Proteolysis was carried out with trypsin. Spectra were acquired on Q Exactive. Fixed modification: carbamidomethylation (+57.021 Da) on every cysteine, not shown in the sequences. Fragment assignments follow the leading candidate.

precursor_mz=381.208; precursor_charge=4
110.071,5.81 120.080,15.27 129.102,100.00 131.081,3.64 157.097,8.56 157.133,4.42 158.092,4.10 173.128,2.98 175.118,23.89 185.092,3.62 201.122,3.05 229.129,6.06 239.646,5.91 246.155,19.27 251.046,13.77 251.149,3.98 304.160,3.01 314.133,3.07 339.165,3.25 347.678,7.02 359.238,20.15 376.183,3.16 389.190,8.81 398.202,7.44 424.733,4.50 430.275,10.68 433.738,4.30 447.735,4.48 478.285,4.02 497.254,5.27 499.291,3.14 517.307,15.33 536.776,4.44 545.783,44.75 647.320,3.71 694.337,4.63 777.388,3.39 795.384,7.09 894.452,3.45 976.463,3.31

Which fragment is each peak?
| m/z | ion |
|---|---|
| 175.118 | y1 |
| 478.285 | y3 |
| 239.646 | y3(2+) |
| 497.254 | y8(2+) |
| 545.783 | y9(2+) |
| 157.097 | b2 |
| 304.160 | b3 |
| 158.092 | y1-NH3 |
| 647.320 | y5-NH3 |
| 536.776 | y9-H2O(2+) |
| 129.102 | a2 |
| 185.092 | int. PS |
| 314.133 | int. PSE |
| 120.080 | imm(F) |

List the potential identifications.
GVFKPSELADRFR
Confidence: near certain

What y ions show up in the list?
y1, y3, y8 and y9.